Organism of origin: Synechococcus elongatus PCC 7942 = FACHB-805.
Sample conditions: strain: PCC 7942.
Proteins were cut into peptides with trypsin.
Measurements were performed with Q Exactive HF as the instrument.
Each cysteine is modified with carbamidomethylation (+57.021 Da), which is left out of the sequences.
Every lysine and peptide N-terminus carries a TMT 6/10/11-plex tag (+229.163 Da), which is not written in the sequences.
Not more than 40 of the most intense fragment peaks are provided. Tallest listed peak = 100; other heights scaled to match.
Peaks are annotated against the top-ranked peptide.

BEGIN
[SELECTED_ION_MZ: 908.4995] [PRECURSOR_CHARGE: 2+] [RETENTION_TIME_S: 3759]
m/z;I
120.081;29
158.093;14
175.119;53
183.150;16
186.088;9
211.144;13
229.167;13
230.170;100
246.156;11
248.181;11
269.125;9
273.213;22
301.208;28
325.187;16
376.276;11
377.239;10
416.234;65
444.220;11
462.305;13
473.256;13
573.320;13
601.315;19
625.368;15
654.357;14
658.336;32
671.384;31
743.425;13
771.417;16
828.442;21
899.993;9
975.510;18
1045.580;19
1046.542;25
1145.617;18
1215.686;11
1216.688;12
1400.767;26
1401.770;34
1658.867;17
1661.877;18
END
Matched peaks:
- y1, 175.119
- y2, 246.156
- y6, 671.384
- y10, 1045.580
- y12, 1215.686
- y14, 1400.767
- b1, 301.208
- b2, 416.234
- b3, 473.256
- b4, 601.315
- b5, 658.336
- b6, 771.417
- b7, 828.442
- b8, 975.510
- b9, 1046.542
- b10, 1145.617
- y1-NH3, 158.093
- y4-NH3, 444.220
- y6-NH3, 654.357
- a1, 273.213
- a4, 573.320
- a6, 743.425
- p-NH3^2, 899.993
- int. PI-CO, 183.150
- int. GQ, 186.088
- int. PI, 211.144
- int. PIN, 325.187
- imm. F, 120.081
- intact tag, 230.170
- y12+i, 1216.688
- y14+i, 1401.770
Candidate sequences:
1. ADGQGIGFAVPINTAR (99%)
Mods: only the fixed ones
Calculated monoisotopic mass: 1814.9842 Da
Mass error: +0.1 ppm
Bonds covered: 12 of 15
Species: Synechococcus elongatus
Observed mass: 1814.984 Da
Order not shown by the fragments: P11-T14